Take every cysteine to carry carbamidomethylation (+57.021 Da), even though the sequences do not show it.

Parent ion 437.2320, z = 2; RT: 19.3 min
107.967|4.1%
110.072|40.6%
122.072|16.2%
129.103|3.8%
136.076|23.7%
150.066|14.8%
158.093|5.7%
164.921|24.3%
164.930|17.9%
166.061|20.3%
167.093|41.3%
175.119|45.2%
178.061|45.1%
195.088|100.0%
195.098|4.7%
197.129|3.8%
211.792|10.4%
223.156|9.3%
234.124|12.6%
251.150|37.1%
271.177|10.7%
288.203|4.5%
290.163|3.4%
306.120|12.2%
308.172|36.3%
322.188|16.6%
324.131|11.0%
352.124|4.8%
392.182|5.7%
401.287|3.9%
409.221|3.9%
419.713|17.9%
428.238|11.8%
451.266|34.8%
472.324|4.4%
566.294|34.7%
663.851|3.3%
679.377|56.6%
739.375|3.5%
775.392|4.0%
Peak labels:
immonium H	110.072
immonium Y	136.076
y1-NH3+	158.093
a2+	167.093
y1+	175.119
b2+	195.088
internal HL-CO	223.156
internal HL	251.150
y2-NH3+	271.177
y2+	288.203
b3-H2O+	290.163
b3+	308.172
internal LDY	392.182
y3+	451.266
y4+	566.294
y5+	679.377
Peptide call: GHLDYIR, confident
Molecular formula: C39H60N12O11; Calculated mass: 872.4505 Da; Explained intensity: 64%; Bond coverage: 5 of 6; Protein: Coatomer subunit alpha (COPA, P53621); Protein positions: 91-97; Protein's organism: Homo sapiens; Order not shown by the fragments: G1-H2

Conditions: The origin of the sample is Homo sapiens. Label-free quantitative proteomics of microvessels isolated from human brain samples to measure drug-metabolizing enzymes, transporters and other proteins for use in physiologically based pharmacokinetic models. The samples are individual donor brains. Cleavage enzyme: trypsin. Instrument: Q Exactive HF (fragmentation by HCD).